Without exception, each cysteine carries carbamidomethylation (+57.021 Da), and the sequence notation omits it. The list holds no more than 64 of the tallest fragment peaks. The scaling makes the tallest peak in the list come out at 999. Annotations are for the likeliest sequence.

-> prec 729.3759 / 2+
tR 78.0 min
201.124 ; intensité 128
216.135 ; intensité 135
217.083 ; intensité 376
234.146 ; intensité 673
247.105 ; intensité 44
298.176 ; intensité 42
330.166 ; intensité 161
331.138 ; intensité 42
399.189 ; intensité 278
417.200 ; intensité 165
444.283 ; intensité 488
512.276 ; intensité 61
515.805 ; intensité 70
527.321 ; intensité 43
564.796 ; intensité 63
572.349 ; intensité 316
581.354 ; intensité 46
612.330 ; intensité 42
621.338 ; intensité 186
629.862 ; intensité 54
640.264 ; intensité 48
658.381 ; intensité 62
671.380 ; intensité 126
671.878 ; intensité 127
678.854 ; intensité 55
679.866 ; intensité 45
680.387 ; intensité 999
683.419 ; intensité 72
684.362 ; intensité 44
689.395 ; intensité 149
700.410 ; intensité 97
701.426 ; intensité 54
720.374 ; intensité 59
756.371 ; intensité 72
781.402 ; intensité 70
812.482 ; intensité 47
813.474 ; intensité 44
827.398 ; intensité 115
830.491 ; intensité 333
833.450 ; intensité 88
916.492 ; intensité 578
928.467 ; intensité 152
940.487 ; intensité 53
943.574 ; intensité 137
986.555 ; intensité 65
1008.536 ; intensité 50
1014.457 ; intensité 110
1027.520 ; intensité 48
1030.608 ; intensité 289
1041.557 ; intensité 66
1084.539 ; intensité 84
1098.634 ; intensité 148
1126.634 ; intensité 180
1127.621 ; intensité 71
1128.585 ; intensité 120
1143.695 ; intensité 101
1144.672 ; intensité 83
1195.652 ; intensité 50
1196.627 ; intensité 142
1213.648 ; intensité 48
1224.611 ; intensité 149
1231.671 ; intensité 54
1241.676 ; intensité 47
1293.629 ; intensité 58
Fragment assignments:
y2 +SK 234.15
y4 +PI 444.28
y6 +RT(ph) 781.40
y7 +F 928.47
y8 +I 1041.56
y9 +S 1128.59
y9++ 564.80
y10 +L 1241.68
y10++ 621.34
y11++ +D 678.85
b2 +TD 217.08
b3 +L 330.17
b4 +S 417.20
b7 +IFR 833.45
b10 +T(ph)PI 1224.61
y2-H2O 216.14
y5-H3PO4 527.32
y6-H3PO4 683.42
y7-H3PO4 830.49
y8-H3PO4 943.57
y9-H3PO4 1030.61
y9-H3PO4++ 515.81
y10-H3PO4 1143.70
y10-H3PO4++ 572.35
y10-H2O++ 612.33
y11-H3PO4++ 629.86
b4-H2O 399.19
b5-H2O 512.28
b8-H3PO4 916.49
b10-H3PO4 1126.63
b11-H2O 1293.63
p-H3PO4++ 680.39
p-H2O++ 720.37
internal LS 201.12
internal PIS 298.18
Top hit: TDLSIFRT(ph)PISK [99%]
Precursor error: +3.1 ppm; Explained intensity: 76%; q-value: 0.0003; Protein match: Abnormal spindle-like microcephaly-associated protein (ASPM, Q8IZT6); Protein positions: 640-651; Protein's organism: Homo sapiens; Neutral mass: 1456.737 Da; Order not fixed by the main ion series: P9-I10, S11-K12

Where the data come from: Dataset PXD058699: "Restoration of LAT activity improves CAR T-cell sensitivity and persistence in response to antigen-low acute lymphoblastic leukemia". The sample comes from Homo sapiens. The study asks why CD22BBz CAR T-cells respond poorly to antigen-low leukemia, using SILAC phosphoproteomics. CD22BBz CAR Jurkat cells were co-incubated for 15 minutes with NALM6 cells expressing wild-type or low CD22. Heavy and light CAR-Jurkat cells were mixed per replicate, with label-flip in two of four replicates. Experimental condition: strain: Jurkat (CD22BBz CAR clone) co-incubated with NALM6; material: cells; time: 15 min co-incubation; extract: phosphopeptides (TiO2 and Fe-NTA enrichment); fraction: high pH fraction 11. Protease: trypsin. The mass spectrometer used was Q Exactive HF-X, with HCD as the fragmentation method.